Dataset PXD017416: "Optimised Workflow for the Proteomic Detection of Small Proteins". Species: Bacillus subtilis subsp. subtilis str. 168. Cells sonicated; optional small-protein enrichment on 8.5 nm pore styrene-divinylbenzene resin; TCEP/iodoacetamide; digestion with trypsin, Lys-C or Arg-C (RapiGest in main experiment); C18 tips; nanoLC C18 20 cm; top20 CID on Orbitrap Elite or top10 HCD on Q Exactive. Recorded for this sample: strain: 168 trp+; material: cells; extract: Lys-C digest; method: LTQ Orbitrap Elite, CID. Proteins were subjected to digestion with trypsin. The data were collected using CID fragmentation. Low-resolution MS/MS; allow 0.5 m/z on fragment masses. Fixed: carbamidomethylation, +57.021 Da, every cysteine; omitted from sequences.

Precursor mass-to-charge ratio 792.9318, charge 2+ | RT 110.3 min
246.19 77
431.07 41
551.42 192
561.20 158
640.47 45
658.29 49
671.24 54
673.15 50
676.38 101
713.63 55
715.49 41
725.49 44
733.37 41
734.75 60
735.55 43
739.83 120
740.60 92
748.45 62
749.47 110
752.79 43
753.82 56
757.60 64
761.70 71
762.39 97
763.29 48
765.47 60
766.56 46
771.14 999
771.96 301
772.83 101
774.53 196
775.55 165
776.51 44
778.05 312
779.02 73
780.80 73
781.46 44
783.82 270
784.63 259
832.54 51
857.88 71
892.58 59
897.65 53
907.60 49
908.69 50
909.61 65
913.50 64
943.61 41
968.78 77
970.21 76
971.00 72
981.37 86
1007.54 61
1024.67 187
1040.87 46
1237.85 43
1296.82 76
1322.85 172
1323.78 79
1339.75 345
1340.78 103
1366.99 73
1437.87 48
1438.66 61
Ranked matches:
#1 (+43.01)-IIVDRLGVDEADVK - 85%
Modifications: carbamylation on the N-terminus; Calculated mass: 1583.8519 Da; Precursor error: -1.8 ppm; Intensity explained: 30%; Bond coverage: 7 of 13; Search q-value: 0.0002; Protein: Acyl carrier protein (acpA, P80643); Location: 11-24; Protein's organism: Bacillus subtilis
Marked peaks:
246.19	y2
551.42	y10 2+
561.20	y5
640.47	b5
676.38	y6
725.49	a6
783.82	prec-H2O 2+
832.54	y8
892.58	b8-NH3
909.61	b8
1007.54	b9-NH3
1024.67	b9
1322.85	b12-NH3
1323.78	b12-NH3 isotope
1339.75	b12
1340.78	b12 isotope
1438.66	b13